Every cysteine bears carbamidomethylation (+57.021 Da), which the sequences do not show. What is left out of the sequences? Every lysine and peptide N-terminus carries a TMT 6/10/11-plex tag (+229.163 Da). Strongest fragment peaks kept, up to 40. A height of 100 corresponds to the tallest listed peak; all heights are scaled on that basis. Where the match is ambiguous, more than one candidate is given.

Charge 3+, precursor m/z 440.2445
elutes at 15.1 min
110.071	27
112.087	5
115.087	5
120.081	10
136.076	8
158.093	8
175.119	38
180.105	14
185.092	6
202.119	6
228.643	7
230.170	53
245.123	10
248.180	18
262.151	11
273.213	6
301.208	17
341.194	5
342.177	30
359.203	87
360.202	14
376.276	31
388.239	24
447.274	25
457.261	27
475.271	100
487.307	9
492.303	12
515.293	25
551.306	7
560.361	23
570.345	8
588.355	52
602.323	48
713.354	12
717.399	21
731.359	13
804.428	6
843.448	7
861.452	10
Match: ASSLESGVPSR
Estimated probability: 99%
Also possible: none
Modified residues: only the fixed ones; Molecular formula: C52[13C]4H96N15[15N]O20; Calculated monoisotopic mass: 1317.7091 Da; Cleavages seen: 10 of 10
Ions assigned: 175.119 = y1+ +R; 262.151 = y2+ +S; 359.203 = y3+ +P; 180.105 = y3++; 515.293 = y5+ +GV; 602.323 = y6+ +S; 301.208 = b1+ +A; 388.239 = b2+ +S; 475.271 = b3+ +S; 588.355 = b4+ +L; 717.399 = b5+ +E; 804.428 = b6+ +S; 861.452 = b7+ +G; 158.093 = y1-NH3+; 245.123 = y2-NH3+; 341.194 = y3-H2O+; 342.177 = y3-NH3+; 713.354 = y7-H2O+; 457.261 = b3-H2O+; 570.345 = b4-H2O+; 273.213 = a1+; 447.274 = a3+; 560.361 = a4+; 185.092 = internal PS; 112.087 = Imm-R-NH3; 230.170 = tag ion

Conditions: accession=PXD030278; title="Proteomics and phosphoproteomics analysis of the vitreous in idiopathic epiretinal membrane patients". The sample material stems from Homo sapiens. Conditions of this sample: material: vitreous humor. The proteins were cleaved with trypsin. The peptide ions were fragmented by HCD; the mass spectrometer was Orbitrap Exploris 480.